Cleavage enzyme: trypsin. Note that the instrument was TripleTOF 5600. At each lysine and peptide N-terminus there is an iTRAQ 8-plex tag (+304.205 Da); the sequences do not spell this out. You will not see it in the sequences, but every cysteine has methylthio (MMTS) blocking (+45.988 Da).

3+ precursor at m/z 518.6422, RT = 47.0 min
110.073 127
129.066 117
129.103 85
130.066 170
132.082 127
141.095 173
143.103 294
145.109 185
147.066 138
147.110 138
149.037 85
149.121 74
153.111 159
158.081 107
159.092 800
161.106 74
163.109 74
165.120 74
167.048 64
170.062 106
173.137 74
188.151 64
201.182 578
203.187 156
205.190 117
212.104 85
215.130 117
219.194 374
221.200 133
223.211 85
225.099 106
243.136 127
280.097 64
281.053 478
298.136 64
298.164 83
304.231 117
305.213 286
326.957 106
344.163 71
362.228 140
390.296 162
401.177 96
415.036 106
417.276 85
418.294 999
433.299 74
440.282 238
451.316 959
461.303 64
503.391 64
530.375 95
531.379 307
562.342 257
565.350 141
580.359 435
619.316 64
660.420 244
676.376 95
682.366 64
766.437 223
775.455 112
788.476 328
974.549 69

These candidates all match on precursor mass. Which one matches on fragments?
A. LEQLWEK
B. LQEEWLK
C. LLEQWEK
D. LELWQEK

C. Tally of matched b and y ions: 6 for A, 2 for B, 8 for C and 5 for D.

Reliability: 98%
Peak annotations: 159.092 [immonium W], 305.213 [cleaved tag], 390.296 [a1], 418.294 [b1], 451.316 [y1], 531.379 [b2], 562.342 [y2-H2O], 580.359 [y2], 660.420 [b3], 766.437 [y3], 788.476 [b4], 974.549 [b5]